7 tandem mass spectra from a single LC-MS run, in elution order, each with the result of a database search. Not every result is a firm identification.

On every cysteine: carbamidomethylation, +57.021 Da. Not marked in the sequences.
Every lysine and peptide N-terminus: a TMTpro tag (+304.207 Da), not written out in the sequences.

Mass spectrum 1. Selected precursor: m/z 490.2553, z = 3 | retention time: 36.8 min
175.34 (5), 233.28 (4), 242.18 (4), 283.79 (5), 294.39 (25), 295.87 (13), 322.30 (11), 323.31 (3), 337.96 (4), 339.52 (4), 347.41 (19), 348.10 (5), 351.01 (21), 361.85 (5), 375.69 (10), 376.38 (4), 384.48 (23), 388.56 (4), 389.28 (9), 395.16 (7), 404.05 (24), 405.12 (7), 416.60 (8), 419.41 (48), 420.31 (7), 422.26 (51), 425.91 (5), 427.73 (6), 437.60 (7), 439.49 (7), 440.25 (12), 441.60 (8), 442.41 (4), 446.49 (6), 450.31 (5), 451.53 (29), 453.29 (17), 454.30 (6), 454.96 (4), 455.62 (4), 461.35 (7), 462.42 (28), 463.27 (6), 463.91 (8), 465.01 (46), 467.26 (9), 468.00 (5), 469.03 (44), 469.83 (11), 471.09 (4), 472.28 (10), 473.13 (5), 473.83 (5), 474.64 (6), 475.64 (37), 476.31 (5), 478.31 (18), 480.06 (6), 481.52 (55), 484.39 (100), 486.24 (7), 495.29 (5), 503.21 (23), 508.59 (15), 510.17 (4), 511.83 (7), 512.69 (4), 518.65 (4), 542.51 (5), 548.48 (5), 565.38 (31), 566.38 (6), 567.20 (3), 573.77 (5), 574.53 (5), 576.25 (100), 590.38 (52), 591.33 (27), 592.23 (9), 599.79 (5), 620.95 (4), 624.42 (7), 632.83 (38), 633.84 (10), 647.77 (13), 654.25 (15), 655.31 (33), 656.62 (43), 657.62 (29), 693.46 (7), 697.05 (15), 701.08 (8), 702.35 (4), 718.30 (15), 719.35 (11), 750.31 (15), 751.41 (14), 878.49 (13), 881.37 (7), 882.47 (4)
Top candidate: NAPYQHMFR at M+1, probability 0.99
Modified residues: only the fixed ones
Molecular formula: C60[13C]7H99N17[15N]2O16S
Share of listed intensity explained: 27%
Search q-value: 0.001
Observed mass: 1467.744 Da (M+1 peak)
Peaks accounted for: precursor-H2O+++ 484.39; y4+ 590.38; b1+ 419.41; a2+ 462.42; y4+ 13C 591.33; y3+ 453.29; b4+ 750.31; b6++ 508.59; y5+ 718.30; y4++ 295.87; b8++ 647.77; b5+ 878.49; y2+ 322.30; b4++ 375.69; b2-H2O+ 472.28; b1+ 13C 420.31; y3+ 13C 454.30; y1+ 175.34

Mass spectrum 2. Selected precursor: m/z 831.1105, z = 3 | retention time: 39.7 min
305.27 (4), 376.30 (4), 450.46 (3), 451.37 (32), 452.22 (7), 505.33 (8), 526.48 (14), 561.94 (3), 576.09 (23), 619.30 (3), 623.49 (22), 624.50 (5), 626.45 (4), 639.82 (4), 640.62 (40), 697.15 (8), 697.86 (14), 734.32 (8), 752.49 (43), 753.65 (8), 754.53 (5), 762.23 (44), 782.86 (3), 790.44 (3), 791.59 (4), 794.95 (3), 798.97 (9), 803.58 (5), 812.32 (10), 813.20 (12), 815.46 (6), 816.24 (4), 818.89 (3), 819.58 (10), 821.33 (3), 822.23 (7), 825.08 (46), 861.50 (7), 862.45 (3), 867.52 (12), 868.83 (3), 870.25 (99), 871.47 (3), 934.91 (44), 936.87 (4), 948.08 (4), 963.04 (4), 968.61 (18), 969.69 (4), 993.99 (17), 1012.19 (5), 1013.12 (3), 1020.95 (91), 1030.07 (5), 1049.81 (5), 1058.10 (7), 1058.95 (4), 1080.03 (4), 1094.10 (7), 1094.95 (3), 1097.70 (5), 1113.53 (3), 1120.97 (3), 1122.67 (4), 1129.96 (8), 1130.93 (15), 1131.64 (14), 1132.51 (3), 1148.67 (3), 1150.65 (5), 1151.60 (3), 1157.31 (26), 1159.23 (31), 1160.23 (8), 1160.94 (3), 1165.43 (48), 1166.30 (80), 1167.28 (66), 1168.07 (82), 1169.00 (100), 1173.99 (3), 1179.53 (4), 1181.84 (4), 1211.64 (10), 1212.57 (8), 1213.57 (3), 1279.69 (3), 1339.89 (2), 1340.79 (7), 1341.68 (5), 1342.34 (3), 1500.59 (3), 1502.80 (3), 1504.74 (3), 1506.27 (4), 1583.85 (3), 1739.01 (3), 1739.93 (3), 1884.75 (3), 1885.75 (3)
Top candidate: AENKVENETDEGDK at M+1, probability 0.95
Modified residues: only the fixed ones
Molecular formula: C86[13C]21H175N21[15N]6O39
Share of listed intensity explained: 48%
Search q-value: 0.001
Observed mass: 2490.310 Da (M+1 peak)
Peaks accounted for: b10++ 870.25; b13++ 1020.95; precursor-H2O+++ 825.08; b8++ 762.23; b11++ 934.91; y4+ 752.49; b6++ 640.62; y1+ 451.37; b5++ 576.09; y3+ 623.49; y6+ 968.61; y12++ 993.99; b7++ 697.86; b4++ 526.48; y5+ 867.52; y8+ 1211.64; b9++ 812.32; b2+ 505.33; y8+ 13C 1212.57; y4+ 13C 753.65; y1+ 13C 452.22; y9+ 1340.79; y13++ 1058.10; y7+ 1097.70; y3+ 13C 624.50; y9+ 13C 1341.68; b1+ 376.30; b12++ 963.04; y6+ 13C 969.69; b10+ 13C 1739.93; b10+ 1739.01

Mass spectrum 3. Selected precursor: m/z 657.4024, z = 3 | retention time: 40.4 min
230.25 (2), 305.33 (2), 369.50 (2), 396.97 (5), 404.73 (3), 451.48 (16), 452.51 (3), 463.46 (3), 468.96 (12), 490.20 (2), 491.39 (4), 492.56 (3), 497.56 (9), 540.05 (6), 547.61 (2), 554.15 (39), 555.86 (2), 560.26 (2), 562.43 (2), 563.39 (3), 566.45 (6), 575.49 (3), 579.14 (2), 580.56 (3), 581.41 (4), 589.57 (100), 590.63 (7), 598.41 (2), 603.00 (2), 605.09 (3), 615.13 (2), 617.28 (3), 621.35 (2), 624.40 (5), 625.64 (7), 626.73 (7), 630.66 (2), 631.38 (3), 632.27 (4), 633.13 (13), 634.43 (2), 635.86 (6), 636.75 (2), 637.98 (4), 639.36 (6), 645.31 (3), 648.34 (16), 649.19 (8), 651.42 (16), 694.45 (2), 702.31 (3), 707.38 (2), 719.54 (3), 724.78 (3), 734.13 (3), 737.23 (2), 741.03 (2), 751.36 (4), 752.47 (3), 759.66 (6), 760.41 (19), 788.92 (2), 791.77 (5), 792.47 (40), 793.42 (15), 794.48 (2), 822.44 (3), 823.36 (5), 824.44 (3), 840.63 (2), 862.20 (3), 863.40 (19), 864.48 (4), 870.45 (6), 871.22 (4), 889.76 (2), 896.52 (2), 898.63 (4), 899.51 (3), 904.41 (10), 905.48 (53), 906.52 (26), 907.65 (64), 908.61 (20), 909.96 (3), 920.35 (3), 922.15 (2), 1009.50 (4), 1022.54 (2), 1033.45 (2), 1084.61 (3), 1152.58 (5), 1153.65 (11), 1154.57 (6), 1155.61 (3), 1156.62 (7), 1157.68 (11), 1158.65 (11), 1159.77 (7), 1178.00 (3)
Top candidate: KAQGIAPEDK at M+1, probability 0.99
Modified residues: only the fixed ones
Molecular formula: C69[13C]21H152N16[15N]6O25
Share of listed intensity explained: 37%
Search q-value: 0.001
Observed mass: 1969.185 Da (M+1 peak)
Peaks accounted for: b6++ 589.57; y4+ 792.47; b5++ 554.15; b9++ 760.41; y5+ 863.40; y1+ 451.48; precursor-H2O+++ 651.42; y4+ 13C 793.42; b3++ 468.96; b4++ 497.56; y2+ 566.45; y5+ 13C 864.48; y1+ 13C 452.51

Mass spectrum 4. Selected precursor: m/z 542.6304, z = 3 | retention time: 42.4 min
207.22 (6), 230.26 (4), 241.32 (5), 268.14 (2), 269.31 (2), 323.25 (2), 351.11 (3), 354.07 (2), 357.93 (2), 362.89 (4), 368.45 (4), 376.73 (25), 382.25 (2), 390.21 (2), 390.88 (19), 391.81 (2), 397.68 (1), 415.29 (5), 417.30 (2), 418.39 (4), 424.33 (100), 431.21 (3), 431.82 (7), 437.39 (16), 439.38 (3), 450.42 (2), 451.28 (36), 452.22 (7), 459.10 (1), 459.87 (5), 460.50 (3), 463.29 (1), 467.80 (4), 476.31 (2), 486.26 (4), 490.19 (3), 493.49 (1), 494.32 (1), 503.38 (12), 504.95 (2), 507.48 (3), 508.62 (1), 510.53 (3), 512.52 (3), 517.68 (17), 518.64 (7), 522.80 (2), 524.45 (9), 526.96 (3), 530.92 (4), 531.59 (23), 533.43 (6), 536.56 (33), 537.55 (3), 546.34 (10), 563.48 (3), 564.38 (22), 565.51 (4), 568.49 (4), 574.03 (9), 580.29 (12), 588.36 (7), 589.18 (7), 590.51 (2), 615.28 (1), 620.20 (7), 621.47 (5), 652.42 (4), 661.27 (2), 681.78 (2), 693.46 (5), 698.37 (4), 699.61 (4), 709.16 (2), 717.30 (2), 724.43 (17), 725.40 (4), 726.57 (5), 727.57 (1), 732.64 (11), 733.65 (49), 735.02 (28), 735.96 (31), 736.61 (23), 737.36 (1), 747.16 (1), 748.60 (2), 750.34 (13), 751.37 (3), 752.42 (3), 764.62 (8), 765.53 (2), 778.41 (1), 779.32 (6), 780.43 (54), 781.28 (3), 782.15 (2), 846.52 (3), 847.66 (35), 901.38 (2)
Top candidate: WESGHCLK at M+1, probability 0.80
Observed mass: 1624.869 Da (M+1 peak)
Peaks accounted for: y1+ 451.28; precursor-H2O+++ 536.56; b6++ 531.59; y2+ 564.38; y3+ 724.43; y6++ 503.38; y2-H2O+ 546.34; y1+ 13C 452.22; b2+ 620.20; y2+ 13C 565.51; y3+ 13C 725.40; b5+ 901.38

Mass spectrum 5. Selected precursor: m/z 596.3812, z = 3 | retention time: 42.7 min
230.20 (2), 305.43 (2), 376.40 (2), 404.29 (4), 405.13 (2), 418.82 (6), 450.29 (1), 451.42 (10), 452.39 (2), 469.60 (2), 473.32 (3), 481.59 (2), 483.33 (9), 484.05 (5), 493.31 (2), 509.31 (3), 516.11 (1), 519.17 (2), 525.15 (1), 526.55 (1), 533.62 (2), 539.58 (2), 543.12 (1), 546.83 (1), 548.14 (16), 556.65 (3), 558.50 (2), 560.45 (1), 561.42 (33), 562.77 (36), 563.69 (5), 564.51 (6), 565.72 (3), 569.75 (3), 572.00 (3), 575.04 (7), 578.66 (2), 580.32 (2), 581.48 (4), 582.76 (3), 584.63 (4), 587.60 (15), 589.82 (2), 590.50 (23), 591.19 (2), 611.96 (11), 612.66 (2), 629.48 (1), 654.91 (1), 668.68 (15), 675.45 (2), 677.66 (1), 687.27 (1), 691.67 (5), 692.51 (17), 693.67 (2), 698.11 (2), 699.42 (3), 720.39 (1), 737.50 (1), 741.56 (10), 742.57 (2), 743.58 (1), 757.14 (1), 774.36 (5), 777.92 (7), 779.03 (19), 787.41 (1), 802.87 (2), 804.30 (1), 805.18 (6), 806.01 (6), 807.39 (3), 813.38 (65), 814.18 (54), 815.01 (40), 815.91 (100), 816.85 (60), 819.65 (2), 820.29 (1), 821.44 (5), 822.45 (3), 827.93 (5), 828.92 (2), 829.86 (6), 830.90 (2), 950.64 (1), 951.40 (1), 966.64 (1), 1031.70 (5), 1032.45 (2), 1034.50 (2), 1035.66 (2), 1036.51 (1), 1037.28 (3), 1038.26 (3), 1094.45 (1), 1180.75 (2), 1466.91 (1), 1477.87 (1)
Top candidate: VKEEQLK at M+1, probability 0.90
Modified residues: only the fixed ones
Molecular formula: C62[13C]21H143N13[15N]6O22
Share of listed intensity explained: 17%
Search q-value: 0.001
Observed mass: 1786.122 Da (M+1 peak)
Peaks accounted for: precursor-H2O+++ 590.50; y3+ 692.51; b4++ 548.14; b6++ 668.68; b5++ 611.96; y1+ 451.42; b3++ 483.33; y2+ 564.51; y4+ 821.44; b1+ 404.29; y4+ 13C 822.45; y1+ 13C 452.39; a1+ 376.40; y3+ 13C 693.67

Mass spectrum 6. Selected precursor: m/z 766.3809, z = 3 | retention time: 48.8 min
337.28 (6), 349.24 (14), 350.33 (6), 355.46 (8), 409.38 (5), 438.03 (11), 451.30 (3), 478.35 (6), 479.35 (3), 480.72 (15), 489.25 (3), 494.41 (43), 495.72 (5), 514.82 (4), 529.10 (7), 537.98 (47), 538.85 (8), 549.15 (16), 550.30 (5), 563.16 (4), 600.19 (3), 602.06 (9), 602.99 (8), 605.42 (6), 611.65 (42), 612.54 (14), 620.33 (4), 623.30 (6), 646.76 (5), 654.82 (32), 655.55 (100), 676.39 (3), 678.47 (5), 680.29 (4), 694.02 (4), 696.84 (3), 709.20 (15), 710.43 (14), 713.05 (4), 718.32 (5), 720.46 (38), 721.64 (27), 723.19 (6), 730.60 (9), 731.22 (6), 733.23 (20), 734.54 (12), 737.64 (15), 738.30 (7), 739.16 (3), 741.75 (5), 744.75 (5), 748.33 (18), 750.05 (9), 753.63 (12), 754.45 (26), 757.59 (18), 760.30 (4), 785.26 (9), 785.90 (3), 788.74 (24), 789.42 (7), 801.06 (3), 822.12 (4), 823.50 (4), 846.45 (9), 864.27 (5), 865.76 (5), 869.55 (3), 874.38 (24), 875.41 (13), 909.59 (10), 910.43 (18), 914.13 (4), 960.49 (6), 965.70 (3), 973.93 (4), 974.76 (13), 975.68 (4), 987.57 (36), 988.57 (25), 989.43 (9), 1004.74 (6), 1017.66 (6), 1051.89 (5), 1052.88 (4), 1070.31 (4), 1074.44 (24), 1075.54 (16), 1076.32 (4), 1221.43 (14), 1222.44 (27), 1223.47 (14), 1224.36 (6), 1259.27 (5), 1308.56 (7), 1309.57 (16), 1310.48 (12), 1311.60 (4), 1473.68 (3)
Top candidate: TAQDPGISPSQSLCAESSR at M+2, probability 0.99
Modified residues: only the fixed ones
Molecular formula: C87[13C]7H156N26[15N]2O36S
Share of listed intensity explained: 40%
Observed mass: 2296.121 Da (M+2 peak)
Peaks accounted for: b8++ 537.98; b7++ 494.41; y11++ 611.65; b4+ 720.46; b7+ 987.57; y12++ 654.82; b7+ 13C 988.57; y15++ 788.74; b6+ 874.38; b8+ 1074.44; b8+ 13C 1075.54; y5+ 549.15; y6+ 709.20; b12++ 737.64; y3+ 349.24; y11+ 1221.43; b6+ 13C 875.41; y12+ 1308.56; b3+ 605.42; y5+ 13C 550.30; b16++ 973.93; b12+ 1473.68

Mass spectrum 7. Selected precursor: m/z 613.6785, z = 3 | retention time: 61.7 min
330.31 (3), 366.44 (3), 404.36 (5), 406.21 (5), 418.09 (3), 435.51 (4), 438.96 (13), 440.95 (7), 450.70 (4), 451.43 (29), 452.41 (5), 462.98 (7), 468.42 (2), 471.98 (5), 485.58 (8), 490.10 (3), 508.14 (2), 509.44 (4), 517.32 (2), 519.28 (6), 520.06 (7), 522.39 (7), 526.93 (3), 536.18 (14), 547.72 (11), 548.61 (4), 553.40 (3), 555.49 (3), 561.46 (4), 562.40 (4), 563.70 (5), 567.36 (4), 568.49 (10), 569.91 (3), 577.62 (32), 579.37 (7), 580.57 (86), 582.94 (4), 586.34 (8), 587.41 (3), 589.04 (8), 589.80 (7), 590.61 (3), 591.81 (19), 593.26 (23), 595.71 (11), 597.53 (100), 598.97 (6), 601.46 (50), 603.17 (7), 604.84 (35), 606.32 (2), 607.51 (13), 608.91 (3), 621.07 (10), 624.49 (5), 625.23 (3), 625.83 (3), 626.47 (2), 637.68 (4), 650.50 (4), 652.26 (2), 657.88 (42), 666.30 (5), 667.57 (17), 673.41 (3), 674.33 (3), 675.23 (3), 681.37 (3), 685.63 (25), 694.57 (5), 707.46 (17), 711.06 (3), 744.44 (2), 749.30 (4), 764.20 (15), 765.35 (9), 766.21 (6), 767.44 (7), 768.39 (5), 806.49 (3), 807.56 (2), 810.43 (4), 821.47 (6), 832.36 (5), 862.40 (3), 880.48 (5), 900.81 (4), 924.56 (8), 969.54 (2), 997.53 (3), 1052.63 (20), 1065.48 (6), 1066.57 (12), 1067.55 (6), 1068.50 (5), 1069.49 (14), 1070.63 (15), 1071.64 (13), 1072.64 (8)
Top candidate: YPQIYTTSEK at M+1, probability 0.99
Modified residues: only the fixed ones
Molecular formula: C72[13C]14H134N14[15N]4O25
Share of listed intensity explained: 31%
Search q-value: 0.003
Observed mass: 1838.014 Da (M+1 peak)
Peaks accounted for: y2+ 580.57; b7-H2O++ 577.62; y1+ 451.43; b9-H2O++ 685.63; b6-H2O+ 1052.63; y3+ 667.57; b6+ 1070.63; b6++ 536.18; precursor-H2O+++ 607.51; b6+ 13C 1071.64; b8-H2O++ 621.07; b7++ 586.34; b5++ 485.58; y1+ 13C 452.41; b4+ 806.49; b1+ 468.42

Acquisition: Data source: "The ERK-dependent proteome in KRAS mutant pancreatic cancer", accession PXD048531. This sample is of Homo sapiens origin. The study maps ERK-dependent protein and phosphosite changes in KRAS mutant pancreatic cancer cell lines treated with the selective ERK1/2 inhibitor SCH772984 or DMSO for 1 and 24 h. Each cell line forms one TMTpro 16-plex set (quadruplicates per condition and time), fractionated by high-pH reversed phase and analysed for global proteome and Fe-NTA/TiO2-enriched phosphoproteome. Digestion was done with trypsin. MS2 spectra: CID, acquired on Orbitrap Fusion Lumos. The fragment scans are low resolution (about ±0.5 m/z).